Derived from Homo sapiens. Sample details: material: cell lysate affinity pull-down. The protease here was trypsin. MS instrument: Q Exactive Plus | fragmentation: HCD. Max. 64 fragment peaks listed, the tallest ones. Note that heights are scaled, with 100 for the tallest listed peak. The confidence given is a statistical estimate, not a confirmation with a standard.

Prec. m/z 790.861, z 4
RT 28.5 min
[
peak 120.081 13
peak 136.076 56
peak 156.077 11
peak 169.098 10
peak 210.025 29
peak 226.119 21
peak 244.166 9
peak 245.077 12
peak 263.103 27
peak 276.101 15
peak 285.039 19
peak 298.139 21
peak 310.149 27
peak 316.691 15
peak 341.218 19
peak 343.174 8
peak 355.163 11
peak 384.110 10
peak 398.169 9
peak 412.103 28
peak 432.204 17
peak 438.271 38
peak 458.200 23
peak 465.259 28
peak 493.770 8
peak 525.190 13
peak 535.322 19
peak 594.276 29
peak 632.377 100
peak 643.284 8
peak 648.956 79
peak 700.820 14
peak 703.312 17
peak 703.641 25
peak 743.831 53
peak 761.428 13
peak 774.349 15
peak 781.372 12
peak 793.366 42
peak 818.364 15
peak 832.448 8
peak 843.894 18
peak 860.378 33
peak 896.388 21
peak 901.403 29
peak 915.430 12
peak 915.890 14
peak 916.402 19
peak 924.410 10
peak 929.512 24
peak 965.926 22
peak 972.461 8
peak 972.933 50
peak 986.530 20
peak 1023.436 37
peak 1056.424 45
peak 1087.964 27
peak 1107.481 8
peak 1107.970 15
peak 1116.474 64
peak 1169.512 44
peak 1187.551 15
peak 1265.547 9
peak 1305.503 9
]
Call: RADDFPVRDDPSDVTDEDEGPAEPPPPPK (prob. 99%)
Modified residues: none; Bonds covered: 18 of 28; Protein match: Rab-like protein 6 (RABL6, Q3YEC7); Precursor neutral mass: 3159.415 Da; Order not shown by the fragments: R1-D3, F5-D10, P11-D13, P28-K29
Peak annotations:
[
peak 120.081 13 = Imm-F
peak 136.076 56 = unknown
peak 156.077 11 = unknown
peak 169.098 10 = internal PA
peak 210.025 29 = unknown
peak 226.119 21 = internal GPA
peak 244.166 9 = y2
peak 245.077 12 = internal DE
peak 263.103 27 = internal DF
peak 276.101 15 = unknown
peak 285.039 19 = unknown
peak 298.139 21 = internal PAE
peak 310.149 27 = unknown
peak 316.691 15 = y6++
peak 341.218 19 = y3
peak 343.174 8 = b3
peak 355.163 11 = internal EGPA
peak 384.110 10 = unknown
peak 398.169 9 = unknown
peak 412.103 28 = unknown
peak 432.204 17 = unknown
peak 438.271 38 = y4
peak 458.200 23 = b4
peak 465.259 28 = y9++
peak 493.770 8 = y10++
peak 525.190 13 = unknown
peak 535.322 19 = y5
peak 594.276 29 = b10++
peak 632.377 100 = y6
peak 643.284 8 = unknown
peak 648.956 79 = unknown
peak 700.820 14 = unknown
peak 703.312 17 = unknown
peak 703.641 25 = unknown
peak 743.831 53 = b13++
peak 761.428 13 = y7
peak 774.349 15 = unknown
peak 781.372 12 = unknown
peak 793.366 42 = b14++
peak 818.364 15 = unknown
peak 832.448 8 = y8
peak 843.894 18 = b15++
peak 860.378 33 = unknown
peak 896.388 21 = unknown
peak 901.403 29 = b16++
peak 915.430 12 = unknown
peak 915.890 14 = unknown
peak 916.402 19 = unknown
peak 924.410 10 = unknown
peak 929.512 24 = y9
peak 965.926 22 = b17++
peak 972.461 8 = unknown
peak 972.933 50 = unknown
peak 986.530 20 = y10
peak 1023.436 37 = b18++
peak 1056.424 45 = unknown
peak 1087.964 27 = b19++
peak 1107.481 8 = b20-H2O++
peak 1107.970 15 = b20-NH3++
peak 1116.474 64 = b20++
peak 1169.512 44 = unknown
peak 1187.551 15 = b10
peak 1265.547 9 = unknown
peak 1305.503 9 = unknown
]